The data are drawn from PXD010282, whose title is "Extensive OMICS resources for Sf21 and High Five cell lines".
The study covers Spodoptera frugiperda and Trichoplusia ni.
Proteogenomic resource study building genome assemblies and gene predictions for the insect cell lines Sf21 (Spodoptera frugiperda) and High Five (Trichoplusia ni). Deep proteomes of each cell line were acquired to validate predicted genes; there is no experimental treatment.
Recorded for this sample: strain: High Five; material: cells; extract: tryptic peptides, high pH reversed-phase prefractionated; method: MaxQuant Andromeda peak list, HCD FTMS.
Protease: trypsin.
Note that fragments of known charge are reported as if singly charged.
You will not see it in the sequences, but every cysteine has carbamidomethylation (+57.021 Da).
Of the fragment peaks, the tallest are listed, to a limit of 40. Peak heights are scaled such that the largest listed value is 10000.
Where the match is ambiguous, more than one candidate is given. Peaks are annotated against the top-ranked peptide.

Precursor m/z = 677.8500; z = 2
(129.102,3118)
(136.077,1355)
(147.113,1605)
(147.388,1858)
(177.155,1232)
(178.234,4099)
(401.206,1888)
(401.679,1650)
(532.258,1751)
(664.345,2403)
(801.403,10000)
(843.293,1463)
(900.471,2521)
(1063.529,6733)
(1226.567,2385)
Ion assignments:
y5	664.345
y6 +H	801.403
y6++	401.206
y7 +V	900.471
y8 +Y	1063.529
immonium Y	136.077
Candidate: KYYVHNDIFR
ID confidence: fairly high
Modifications: none | Formula: C64H91N17O16 | Calculated monoisotopic mass: 1353.6830 Da | Intensity explained: 57% | Bond coverage: 4 of 9 | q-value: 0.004 | Precursor neutral mass: 1353.685 Da | Order taken from the database: K1-Y2, N6-R10